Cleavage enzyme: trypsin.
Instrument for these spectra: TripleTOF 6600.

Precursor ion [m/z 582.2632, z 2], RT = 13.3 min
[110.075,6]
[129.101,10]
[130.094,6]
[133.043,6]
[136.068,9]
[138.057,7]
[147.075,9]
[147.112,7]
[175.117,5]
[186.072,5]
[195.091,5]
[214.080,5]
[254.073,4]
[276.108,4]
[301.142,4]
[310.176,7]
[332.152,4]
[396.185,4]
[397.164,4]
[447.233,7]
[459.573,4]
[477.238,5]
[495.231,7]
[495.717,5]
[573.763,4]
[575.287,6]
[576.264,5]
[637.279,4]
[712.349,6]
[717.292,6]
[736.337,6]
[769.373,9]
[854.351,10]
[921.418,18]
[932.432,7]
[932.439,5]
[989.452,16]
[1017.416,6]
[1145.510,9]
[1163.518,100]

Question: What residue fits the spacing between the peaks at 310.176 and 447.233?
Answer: That is a gap of 137.057, so it matches histidine (H) (residue mass 137.059).

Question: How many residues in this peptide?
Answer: 10 residues.

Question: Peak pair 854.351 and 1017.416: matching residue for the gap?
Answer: Measured gap 163.065 versus residue mass 163.063: a match to tyrosine (Y).

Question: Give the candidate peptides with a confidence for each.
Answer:
1) SSGYGHQHYK	confident, 99%

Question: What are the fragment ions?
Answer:
* 1163.52 = parent
* 989.45 = y(8)
* 129.10 = y(1)-H2O
* 854.35 = b(8)
* 147.08 = a(2)
* 769.37 = y(6)
* 495.23 = y(8)^2+
* 147.11 = y(1)
* 310.18 = y(2)
* 447.23 = y(3)
* 575.29 = y(4)
* 712.35 = y(5)
* 717.29 = b(7)
* 1017.42 = b(9)
* 214.08 = b(3)-H2O
* 932.44 = y(7)

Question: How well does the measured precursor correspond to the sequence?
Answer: Calculated m/z 582.2651 implies an error of -3.2 ppm.

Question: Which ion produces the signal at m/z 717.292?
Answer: It is b(7) at m/z 717.292: the first 7 residues (SSGYGHQ), charge 1+.

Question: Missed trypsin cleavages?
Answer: Zero.

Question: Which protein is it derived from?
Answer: Group-specific protein (BK774_14400, A0A9X6KIJ2), residues 50 to 59; it is shared, with other genes numbering 4.